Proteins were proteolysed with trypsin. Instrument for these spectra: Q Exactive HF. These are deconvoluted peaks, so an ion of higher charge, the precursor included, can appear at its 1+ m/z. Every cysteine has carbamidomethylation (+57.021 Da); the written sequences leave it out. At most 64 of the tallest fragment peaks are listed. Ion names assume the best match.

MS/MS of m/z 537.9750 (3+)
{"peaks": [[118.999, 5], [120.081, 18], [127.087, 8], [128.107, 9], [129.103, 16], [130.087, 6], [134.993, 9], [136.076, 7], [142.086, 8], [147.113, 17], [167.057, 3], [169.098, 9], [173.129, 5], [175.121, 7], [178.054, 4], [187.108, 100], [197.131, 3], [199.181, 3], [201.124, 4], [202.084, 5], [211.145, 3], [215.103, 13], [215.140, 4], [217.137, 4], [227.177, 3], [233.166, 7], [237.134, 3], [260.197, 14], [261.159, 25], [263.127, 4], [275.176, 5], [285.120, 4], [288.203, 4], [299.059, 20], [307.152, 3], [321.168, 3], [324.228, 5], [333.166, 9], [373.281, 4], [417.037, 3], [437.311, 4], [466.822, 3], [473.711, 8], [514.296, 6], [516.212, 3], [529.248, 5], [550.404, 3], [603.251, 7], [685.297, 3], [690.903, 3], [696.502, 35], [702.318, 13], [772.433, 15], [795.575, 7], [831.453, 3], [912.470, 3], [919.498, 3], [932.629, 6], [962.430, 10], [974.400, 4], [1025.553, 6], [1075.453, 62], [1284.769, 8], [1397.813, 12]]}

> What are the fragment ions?
147.113: y(1), 260.197: y(2), 373.281: y(3), 696.502: y(6), 795.575: y(7), 932.629: y(8), 466.822: y(8)²⁺, 1397.813: y(12), 215.103: b(2), 129.103: y(1)-H2O, 130.087: y(1)-NH3, 690.903: y(12)-NH3²⁺, 187.108: a(2), 324.228: int(PLL), 437.311: int(PLLL), 136.076: immonium Y

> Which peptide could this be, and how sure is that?
DVNSTYHVPLLLLK
Estimated confidence: high, 99%